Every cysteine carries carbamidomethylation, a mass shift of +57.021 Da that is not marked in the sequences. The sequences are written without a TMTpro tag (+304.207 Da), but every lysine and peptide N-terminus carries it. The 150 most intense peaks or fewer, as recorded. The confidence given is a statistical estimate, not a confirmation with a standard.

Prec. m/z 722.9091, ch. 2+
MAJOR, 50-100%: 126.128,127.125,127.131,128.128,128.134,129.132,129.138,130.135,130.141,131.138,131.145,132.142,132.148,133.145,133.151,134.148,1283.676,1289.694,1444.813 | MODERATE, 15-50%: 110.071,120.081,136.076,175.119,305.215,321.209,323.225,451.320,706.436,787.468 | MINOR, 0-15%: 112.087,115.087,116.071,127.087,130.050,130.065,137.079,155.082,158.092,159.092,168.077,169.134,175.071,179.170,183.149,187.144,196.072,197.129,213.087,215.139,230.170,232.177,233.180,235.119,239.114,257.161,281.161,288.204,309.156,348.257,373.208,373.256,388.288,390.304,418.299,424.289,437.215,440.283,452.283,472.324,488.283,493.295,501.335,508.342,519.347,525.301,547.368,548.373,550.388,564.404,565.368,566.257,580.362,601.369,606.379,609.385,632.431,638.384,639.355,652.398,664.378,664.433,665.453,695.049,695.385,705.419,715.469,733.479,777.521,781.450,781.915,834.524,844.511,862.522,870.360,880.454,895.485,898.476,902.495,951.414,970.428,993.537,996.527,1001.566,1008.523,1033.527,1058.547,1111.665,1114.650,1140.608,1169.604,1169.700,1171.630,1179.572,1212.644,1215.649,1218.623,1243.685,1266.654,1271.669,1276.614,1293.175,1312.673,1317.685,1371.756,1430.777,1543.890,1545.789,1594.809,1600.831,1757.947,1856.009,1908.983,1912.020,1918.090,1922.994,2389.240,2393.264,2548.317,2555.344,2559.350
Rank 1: FISENYLVR
Confidence: probable, 90%
Competing matches: none found
Mods: only the fixed ones
Chemical formula: C61[13C]7H106N14[15N]2O18
Calculated mass: 1443.8047 Da
Precursor mass error: -0.7 ppm
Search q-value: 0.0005
Stretches of unproven order: none
Peak identities:
133.151 → reporter
132.148 → reporter
127.125 → reporter
133.145 → reporter
128.128 → reporter
131.145 → reporter
134.148 → reporter
128.134 → reporter
129.138 → reporter
127.131 → reporter
126.128 → reporter
130.141 → reporter
131.138 → reporter
129.132 → reporter
130.135 → reporter
132.142 → reporter
1444.813 → p
175.119 → y1
136.076 → Imm-Y
120.081 → Imm-F
305.215 → tag ion
895.485 → b5
452.283 → b1
664.378 → y5
993.537 → y8
1058.547 → b6
880.454 → y7
158.092 → y1-NH3
565.368 → b2
257.161 → y2-NH3
1171.630 → b7
652.398 → b3
137.079 → Imm-Y 13C
424.289 → a1
112.087 → Imm-R-NH3

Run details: The sample was sourced from Rattus norvegicus. Recorded for this sample: material: hippocampus; time: young adult (8 weeks old at start); tmt mix: ethanol gavage and water gavage rats; fraction: 9. The enzyme used for digestion was trypsin. Acquisition instrument: Q Exactive HF.